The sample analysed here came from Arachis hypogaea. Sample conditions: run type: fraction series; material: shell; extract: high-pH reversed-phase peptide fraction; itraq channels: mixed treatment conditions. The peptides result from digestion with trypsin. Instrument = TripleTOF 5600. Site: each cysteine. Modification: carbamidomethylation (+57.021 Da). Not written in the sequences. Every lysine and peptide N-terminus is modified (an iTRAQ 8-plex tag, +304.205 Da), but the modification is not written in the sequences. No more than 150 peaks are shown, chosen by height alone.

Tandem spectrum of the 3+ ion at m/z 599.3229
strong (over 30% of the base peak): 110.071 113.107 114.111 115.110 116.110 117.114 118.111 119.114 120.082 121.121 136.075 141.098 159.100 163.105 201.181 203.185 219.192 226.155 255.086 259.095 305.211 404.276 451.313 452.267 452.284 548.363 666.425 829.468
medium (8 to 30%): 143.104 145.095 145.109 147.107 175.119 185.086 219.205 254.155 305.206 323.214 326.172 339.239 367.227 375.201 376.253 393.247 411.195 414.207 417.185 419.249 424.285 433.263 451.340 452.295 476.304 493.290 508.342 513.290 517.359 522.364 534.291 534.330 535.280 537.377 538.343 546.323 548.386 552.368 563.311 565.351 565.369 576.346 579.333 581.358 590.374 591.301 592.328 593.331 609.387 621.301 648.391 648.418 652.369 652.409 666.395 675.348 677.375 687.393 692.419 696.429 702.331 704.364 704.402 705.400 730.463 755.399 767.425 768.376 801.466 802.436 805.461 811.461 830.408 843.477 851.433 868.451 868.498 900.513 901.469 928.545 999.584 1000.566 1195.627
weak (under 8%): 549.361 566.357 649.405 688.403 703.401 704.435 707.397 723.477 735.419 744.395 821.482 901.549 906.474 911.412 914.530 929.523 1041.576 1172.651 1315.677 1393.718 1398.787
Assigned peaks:
- 451.31: y1+ +K
- 767.43: y4+ +DSN
- 868.45: y5+ +T
- 452.28: b1+ +F
- 565.37: b2+ +I
- 666.43: b3+ +T
- 829.47: b4+ +Y
- 928.55: b5+ +V
- 851.43: y5-NH3+
- 648.39: b3-H2O+
- 811.46: b4-H2O+
- 424.29: a1+
- 537.38: a2+
- 136.08: imm(Y)
- 305.21: whole tag
- 113.11: tag reporter
- 114.11: tag reporter
- 115.11: tag reporter
- 116.11: tag reporter
- 117.11: tag reporter
- 118.11: tag reporter
- 119.11: tag reporter
- 121.12: tag reporter
Proposed sequence: FITYVTDSNK (95%)
Modified residues: only the fixed ones; Chemical formula: C68[13C]14H130N18[15N]2O24; Precursor mass error: -28.3 ppm; Intensity explained: 33%; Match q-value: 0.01; Observed mass: 1794.947 Da; Order not fixed by the main ion series: D7-N9